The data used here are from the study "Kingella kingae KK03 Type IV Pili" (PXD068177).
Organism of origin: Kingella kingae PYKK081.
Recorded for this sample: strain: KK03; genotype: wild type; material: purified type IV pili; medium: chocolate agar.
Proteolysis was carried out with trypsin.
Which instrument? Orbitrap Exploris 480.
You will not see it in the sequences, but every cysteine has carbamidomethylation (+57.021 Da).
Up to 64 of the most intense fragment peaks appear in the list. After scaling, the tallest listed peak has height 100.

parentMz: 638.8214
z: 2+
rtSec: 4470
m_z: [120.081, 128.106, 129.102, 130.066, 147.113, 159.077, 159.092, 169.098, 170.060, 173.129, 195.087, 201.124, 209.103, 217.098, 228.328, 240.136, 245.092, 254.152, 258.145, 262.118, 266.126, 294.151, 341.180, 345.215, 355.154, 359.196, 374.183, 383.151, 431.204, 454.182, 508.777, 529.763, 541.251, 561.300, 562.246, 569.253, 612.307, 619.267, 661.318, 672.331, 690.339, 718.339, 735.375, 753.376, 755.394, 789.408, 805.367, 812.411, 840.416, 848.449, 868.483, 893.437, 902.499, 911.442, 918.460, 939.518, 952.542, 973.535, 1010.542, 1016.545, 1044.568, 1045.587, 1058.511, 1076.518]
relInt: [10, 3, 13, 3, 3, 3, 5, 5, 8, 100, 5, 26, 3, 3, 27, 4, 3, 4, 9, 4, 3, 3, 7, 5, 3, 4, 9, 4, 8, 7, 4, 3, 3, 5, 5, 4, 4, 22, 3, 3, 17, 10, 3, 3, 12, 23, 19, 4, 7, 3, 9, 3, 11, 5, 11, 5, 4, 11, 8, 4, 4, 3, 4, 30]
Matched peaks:
- a2, 173.13
- y11, 1076.52
- b2, 201.12
- y6, 619.27
- y8, 805.37
- y9, 918.46
- y7, 718.34
- imm(F), 120.08
- b3, 258.15
- y3, 374.18
- y4, 431.20
- b4-H2O, 341.18
- int(GH), 195.09
- y5, 562.25
- b3-H2O, 240.14
- y11-H2O, 1058.51
- int(GMGH), 383.15
- b4, 359.20
- int(GT), 159.08
- int(HA), 209.10
- int(GHA), 266.13
- y11-H2O^2, 529.76
Likeliest peptide: TVGTLSVGMGHAF - 0.99
Modified residues: none | Formula: C56H89N15O17S | Share of listed intensity explained: 53% | Bonds covered: 9 of 12 | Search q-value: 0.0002 | Measured neutral mass: 1275.628 Da
Probably co-isolated: KPATVEELAALVEEERK, 3+, precursor 638.02. Ions: y1 147.11, y4 561.30, y5 690.34, b7 755.39, y6 789.41, b8 868.48, y7 902.50, b9 939.52, y8 973.54, y9 1044.57